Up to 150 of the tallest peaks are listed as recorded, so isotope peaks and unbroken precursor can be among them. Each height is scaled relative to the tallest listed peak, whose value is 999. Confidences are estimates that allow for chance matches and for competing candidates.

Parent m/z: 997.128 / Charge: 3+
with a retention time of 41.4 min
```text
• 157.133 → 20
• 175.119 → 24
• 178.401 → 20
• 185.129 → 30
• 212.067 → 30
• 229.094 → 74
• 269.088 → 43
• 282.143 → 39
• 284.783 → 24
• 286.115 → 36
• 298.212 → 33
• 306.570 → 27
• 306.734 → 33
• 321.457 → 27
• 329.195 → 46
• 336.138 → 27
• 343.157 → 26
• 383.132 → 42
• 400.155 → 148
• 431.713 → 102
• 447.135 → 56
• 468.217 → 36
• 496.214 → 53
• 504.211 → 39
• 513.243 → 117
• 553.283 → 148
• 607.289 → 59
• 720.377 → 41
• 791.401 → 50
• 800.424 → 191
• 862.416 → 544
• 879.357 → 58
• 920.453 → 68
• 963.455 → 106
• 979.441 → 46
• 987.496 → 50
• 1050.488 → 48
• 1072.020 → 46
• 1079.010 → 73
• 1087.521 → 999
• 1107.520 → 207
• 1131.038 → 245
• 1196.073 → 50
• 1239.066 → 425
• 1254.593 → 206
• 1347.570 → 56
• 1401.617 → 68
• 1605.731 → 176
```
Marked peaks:
ion	m/z
y1+	175.119
b2-NH3+	212.067
b2+	229.094
b3-NH3+	269.088
b3+	286.115
y3+	329.195
b4-NH3+	383.132
b4+	400.155
y8++	431.713
b5-NH3+	496.214
b5+	513.243
y5+	553.283
y8+	862.416
y9+	963.455
y10+	1050.488
y21-NH3++	1079.010
y21++	1087.521
y11+	1107.520
y22++	1131.038
y24++	1239.066
y12+	1254.593
y15+	1605.731
Best match: NNGNISESPPSSSIGFFFGSTPPDSHGPR
Confidence: high, 99%
Mods: none
Molecular formula: C130H189N37O45
Monoisotopic mass: 2988.3638 Da
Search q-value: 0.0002
Neutral mass: 2988.362 Da
Order not fixed by the main ion series: S6-E7, P9-I14, G15-F17, P22-D24, S25-H26, G27-P28

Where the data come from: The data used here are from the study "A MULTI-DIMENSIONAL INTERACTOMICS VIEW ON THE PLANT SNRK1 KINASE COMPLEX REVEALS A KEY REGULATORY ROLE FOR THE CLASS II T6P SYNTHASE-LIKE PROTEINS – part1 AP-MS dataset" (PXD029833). Sample origin: Arabidopsis thaliana. Peptides were generated by digestion with trypsin.